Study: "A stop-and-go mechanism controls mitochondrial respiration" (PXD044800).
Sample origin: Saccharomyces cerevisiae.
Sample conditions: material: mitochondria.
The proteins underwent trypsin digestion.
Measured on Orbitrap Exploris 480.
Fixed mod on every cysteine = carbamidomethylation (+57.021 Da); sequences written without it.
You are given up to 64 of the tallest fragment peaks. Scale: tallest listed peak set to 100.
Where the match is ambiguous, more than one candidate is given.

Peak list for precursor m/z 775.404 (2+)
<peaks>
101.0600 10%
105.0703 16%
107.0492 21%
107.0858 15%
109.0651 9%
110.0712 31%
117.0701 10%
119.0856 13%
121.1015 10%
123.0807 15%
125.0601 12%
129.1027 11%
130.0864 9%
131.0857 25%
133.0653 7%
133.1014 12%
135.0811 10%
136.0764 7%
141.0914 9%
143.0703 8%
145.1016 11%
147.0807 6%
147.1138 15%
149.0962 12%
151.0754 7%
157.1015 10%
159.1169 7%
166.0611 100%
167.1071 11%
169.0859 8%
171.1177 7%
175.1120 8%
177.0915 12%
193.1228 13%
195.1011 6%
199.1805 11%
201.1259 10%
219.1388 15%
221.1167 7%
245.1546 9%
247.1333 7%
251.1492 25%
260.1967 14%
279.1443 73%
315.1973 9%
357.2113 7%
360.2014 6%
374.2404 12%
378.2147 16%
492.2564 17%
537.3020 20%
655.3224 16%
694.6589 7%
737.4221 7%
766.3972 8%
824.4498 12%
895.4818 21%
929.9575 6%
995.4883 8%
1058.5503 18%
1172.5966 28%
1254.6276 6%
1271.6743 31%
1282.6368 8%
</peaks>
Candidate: [+27.9949]-HIVNYASSLYNLK - strong, 90%
Elemental formula: C71H108N18O21 | Theoretical neutral mass: 1548.7936 Da | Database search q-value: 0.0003 | Residues whose order the peaks leave open: S8-L9
Ion assignments: y1+ at 147.1138; y2+ at 260.1967; y3+ at 374.2404; y4+ at 537.3020; y6+ at 737.4221; y7+ at 824.4498; y8+ at 895.4818; y9+ at 1058.5503; y10+ at 1172.5966; y11+ at 1271.6743; b1+ at 166.0611; b2+ at 279.1443; b3+ at 378.2147; b4+ at 492.2564; b5+ at 655.3224; y1-H2O+ at 129.1027; y1-NH3+ at 130.0864; y3-NH3+ at 357.2113; y11-NH3+ at 1254.6276; b3-H2O+ at 360.2014; b9-H2O+ at 995.4883; a2+ at 251.1492; prec-H2O++ at 766.3972; immonium H at 110.0712; immonium Y at 136.0764